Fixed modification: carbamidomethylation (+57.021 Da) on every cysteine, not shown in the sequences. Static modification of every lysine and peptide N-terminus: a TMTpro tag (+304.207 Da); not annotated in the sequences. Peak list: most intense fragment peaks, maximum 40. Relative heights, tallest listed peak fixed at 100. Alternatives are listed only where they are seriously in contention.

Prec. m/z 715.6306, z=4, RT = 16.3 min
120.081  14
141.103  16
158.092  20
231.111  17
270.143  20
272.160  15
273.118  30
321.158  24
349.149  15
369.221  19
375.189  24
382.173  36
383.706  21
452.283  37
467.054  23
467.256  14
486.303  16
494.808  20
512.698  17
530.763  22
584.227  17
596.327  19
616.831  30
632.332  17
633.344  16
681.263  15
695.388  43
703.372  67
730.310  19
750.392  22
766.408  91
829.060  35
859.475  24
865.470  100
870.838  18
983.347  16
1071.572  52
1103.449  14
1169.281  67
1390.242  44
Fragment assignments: 632.332 -> y6, 703.372 -> y7, 1071.572 -> y11, 452.283 -> b1, 766.408 -> b4, 865.470 -> b5, 158.092 -> y1-NH3, 270.143 -> PAT internal, 272.160 -> ATV internal, 273.118 -> ANS internal, 349.149 -> NSF internal, 382.173 -> SFF internal, 120.081 -> immonium F
Plausible peptides:
1. FQDAVLANSFFIMPATVADATAVR (strong)
Modifications: only the fixed ones; Molecular formula: C124[13C]7H204N30[15N]2O37S; Mass error: -1.0 ppm; Protein's organism: Homo sapiens; Measured neutral mass: 2858.493 Da

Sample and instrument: Sample from Homo sapiens. Sample conditions: run type: fraction series; material: spinal cord tissue; extract: high-pH reversed-phase peptide fraction; fraction: 25. Cleavage enzyme: trypsin. Mass spectrometer Orbitrap Astral, fragmentation HCD.